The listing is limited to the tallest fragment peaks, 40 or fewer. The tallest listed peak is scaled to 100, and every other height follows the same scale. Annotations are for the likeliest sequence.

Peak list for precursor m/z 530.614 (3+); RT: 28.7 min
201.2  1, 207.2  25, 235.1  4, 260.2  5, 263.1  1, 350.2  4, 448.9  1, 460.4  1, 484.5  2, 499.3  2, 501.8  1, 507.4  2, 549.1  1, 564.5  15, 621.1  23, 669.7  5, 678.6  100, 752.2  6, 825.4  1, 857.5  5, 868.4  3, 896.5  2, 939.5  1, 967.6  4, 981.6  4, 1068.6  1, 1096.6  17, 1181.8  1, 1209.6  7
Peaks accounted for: y2 +LK (260.2); y4 +AE (460.4); y9 (857.5); y11++ +NR (564.5); y12++ +I (621.1); y13++ +D (678.6); y14++ +F (752.2); b2 +SF (235.1); b3 +D (350.2); a2 (207.2)
Rank 1: SFDINRPGATAAELK (secure)
Mods: none
Elemental formula: C69H112N20O23
Share of listed intensity explained: 76%
Bond coverage: 7 of 14
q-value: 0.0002
Measured neutral mass: 1588.820 Da
Stretches of unproven order: N5-R6, P7-A11, A12-E13, L14-K15

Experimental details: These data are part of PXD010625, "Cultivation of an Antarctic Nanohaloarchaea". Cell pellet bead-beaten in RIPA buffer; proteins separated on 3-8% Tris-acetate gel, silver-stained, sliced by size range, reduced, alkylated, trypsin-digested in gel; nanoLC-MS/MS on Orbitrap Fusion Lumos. Sample conditions: run type: fraction series; organism: Candidatus Nanohaloarchaeum antarcticus with Halorubrum lacusprofundi (enrichment co-culture); material: cells (whole cell protein extract); extract: SDS-PAGE gel slice, in-gel trypsin digest; fraction: gel slice 52-95 kDa. Digest: trypsin. MS instrument: Orbitrap Fusion Lumos. Low-resolution MS/MS; allow 0.5 m/z on fragment masses.